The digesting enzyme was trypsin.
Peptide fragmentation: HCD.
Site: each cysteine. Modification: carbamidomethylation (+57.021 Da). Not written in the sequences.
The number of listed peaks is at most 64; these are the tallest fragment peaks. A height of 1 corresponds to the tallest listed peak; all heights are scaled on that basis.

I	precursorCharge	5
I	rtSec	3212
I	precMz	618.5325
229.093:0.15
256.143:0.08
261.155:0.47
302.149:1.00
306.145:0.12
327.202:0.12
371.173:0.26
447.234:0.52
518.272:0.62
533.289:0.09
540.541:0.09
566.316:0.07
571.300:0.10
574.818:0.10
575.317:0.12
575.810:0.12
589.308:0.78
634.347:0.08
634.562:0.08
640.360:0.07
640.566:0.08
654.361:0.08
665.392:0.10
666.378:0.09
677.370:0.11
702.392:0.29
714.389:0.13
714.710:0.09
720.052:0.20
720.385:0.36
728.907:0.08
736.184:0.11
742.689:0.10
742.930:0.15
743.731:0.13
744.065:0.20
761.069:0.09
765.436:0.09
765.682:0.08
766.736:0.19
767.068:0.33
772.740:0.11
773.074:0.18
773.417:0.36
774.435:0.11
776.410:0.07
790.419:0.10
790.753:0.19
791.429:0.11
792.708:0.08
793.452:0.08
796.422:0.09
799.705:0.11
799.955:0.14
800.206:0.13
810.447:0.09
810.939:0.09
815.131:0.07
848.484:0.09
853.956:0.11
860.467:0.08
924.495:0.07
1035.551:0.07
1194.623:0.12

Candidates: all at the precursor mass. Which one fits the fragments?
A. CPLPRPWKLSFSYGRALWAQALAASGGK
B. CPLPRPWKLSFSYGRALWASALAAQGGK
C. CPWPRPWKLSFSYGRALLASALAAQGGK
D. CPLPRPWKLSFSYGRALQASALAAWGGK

Option D. b and y ions with a match: 9 for A, 9 for B, 1 for C and 18 for D.

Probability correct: 0.99
Interpreted peaks:
- y3, 261.16
- internal-ALAA, 327.20
- b3, 371.17
- y4, 447.23
- y5, 518.27
- b9-NH3^2+, 566.32
- b9^2+, 574.82
- b9^2+ M+1, 575.32
- y6, 589.31
- internal-PRPWK, 665.39
- b17^3+, 677.37
- y7, 702.39
- b18^3+, 720.05
- y15-NH3^2+, 720.39
- y15^2+, 728.91
- b19^3+, 743.73
- b19^3+ M+1, 744.07
- b20^3+, 772.74
- b20^3+ M+1, 773.07
- y8, 773.42
- b21^3+, 796.42
- y16^2+, 810.45
- y17^2+, 853.96
- y9, 860.47
- b8, 1035.55